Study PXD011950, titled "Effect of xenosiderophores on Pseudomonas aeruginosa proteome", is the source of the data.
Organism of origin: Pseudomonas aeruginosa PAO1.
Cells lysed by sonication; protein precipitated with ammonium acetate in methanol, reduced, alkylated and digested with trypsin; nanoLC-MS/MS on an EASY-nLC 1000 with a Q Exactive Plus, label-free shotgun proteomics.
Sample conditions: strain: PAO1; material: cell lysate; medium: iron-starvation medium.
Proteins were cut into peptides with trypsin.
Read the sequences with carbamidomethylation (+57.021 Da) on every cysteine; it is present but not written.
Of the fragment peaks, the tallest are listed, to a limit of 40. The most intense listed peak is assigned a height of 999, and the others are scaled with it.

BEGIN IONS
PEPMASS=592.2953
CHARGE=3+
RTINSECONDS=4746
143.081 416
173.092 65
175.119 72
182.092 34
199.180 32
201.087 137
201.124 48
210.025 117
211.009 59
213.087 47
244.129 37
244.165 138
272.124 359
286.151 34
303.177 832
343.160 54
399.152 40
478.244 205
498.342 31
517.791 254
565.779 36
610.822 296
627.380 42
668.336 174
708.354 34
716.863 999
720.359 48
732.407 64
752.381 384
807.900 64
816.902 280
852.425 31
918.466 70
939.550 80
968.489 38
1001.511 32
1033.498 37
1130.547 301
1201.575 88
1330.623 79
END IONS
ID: AAEAPDADALLYRDQR
Posterior probability: 99%
PTMs: none | Elemental formula: C75H119N23O27 | Calculated mass: 1773.8646 Da | Precursor error: -0.3 ppm | Matched intensity: 76% | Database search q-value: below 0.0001 | Protein match: Pyochelin synthetase PchE (pchE, G3XCV2)
Assigned peaks:
y(1) +R: 175.12
y(2) +Q: 303.18
y(8)(2+): 517.79
y(10)(2+) +AD: 610.82
y(11)(2+) +D: 668.34
y(12)(2+) +P: 716.86
y(13)(2+) +A: 752.38
y(14)(2+) +E: 816.90
y(15)(2+) +A: 852.43
b(2) +AA: 143.08
b(3) +E: 272.12
b(4) +A: 343.16
b(12): 1201.58
y(2)-17: 286.15
y(12)-17(2+): 708.35
y(14)-18(2+): 807.90
a(3): 244.13
AE-28 internal: 173.09
AE internal: 201.09
PD internal: 213.09
PDAD internal: 399.15